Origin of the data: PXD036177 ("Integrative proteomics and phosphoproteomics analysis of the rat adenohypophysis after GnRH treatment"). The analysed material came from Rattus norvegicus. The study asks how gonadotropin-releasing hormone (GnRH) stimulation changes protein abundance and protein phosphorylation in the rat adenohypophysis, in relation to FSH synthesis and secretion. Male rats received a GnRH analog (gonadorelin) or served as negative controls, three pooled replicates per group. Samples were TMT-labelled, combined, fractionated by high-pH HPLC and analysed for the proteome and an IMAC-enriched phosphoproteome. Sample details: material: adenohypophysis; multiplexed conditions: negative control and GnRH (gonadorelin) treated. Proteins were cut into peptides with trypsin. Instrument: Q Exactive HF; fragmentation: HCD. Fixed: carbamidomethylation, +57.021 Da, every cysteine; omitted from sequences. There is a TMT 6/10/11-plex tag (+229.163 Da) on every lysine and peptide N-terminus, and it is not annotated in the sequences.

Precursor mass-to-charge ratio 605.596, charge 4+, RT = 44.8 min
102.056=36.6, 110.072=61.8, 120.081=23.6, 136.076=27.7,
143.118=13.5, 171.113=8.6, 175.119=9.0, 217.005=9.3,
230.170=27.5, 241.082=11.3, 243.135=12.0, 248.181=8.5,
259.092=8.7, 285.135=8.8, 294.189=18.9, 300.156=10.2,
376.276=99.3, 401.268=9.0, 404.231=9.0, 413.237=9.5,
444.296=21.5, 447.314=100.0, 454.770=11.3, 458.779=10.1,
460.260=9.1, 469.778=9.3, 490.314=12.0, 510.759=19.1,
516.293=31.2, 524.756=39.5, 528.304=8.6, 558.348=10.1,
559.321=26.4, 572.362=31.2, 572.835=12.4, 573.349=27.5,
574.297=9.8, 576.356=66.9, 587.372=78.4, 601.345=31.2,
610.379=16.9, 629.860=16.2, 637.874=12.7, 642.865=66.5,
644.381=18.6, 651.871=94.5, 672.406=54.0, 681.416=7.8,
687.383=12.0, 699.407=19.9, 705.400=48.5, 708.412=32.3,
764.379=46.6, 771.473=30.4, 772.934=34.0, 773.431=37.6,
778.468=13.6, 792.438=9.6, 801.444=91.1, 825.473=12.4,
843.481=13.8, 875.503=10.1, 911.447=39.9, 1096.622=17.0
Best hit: KVDDDLGTIEGLEEAK
Conf.: secure
Alternatives: -
PTMs: only the fixed ones | Molecular formula: C97[13C]12H182N21[15N]3O36 | Calculated mass: 2418.3462 Da | Explained intensity: 57% | Organism: Rattus norvegicus | Precursor neutral mass: 2418.355 Da | Order not shown by the fragments: K1-D3
Ion assignments: 376.276 y1+ | 447.314 y2+ | 576.356 y3+ | 705.400 y4+ | 875.503 y6+ | 559.321 y8++ | 401.268 b3++ | 458.779 b4++ | 516.293 b5++ | 572.835 b6++ | 601.345 b7++ | 651.871 b8++ | 708.412 b9++ | 772.934 b10++ | 801.444 b11++ | 558.348 y3-H2O+ | 687.383 y4-H2O+ | 642.865 b8-H2O++ | 699.407 b9-H2O++ | 792.438 b11-H2O++ | 143.118 internal LG-CO | 171.113 internal LG | 241.082 internal EE-H2O | 243.135 internal IE | 259.092 internal EE | 300.156 internal IEG | 413.237 internal IEGL | 102.056 imm(E) | 230.170 tag ion | 773.431 b10++ isotope